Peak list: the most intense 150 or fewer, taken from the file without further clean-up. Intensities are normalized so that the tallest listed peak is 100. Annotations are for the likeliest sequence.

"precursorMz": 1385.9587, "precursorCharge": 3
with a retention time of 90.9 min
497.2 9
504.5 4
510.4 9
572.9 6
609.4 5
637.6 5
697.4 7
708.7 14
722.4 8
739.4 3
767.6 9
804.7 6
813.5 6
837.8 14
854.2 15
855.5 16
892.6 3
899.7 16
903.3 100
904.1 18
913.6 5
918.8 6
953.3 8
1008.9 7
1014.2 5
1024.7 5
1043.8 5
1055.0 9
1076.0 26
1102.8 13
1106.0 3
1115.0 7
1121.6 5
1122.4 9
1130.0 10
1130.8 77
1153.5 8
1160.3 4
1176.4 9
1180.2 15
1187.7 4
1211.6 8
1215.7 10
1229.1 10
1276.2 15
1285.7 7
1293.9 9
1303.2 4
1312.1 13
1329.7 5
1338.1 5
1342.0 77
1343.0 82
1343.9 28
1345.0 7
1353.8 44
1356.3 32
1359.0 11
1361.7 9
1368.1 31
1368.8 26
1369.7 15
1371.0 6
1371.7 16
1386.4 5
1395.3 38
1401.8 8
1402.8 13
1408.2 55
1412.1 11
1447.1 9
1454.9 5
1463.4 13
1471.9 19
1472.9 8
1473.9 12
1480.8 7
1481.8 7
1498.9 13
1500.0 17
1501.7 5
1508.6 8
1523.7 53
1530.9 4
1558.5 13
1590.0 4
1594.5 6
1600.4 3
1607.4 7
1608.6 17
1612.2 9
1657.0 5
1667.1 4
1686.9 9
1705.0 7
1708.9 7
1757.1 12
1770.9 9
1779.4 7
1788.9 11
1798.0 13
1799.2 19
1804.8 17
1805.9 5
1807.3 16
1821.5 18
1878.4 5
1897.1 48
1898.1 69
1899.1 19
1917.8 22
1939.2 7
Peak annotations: 1498.9 (y13); 1130.8 (y20++); 1180.2 (y21++ +V); 1558.5 (y29++); 813.5 (b8); 1471.9 (b14); 1798.0 (b18); 1897.1 (b19 +V); 1176.4 (b23++); 1898.1 (b36++); 1788.9 (y16-NH3); 1463.4 (y27-H2O++); 1215.7 (y22++ or b24-H2O++); 1343.0 (y25++ or b13); 1472.9 (b14 isotope)
Top hit: LGLGIDEDEVTAEEPSAAVPDEIPPLEGDEDASR[Deamidated]M[Oxidation]EEVD 0.30
Neutral mass: 4154.854 Da

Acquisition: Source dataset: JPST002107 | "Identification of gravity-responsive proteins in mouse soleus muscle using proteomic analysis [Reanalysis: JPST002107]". The sample was prepared from Mus musculus. The peptides result from digestion with trypsin. Setup: LTQ Orbitrap Elite, CID. Fragments were measured at unit resolution, so match them within 0.5 m/z.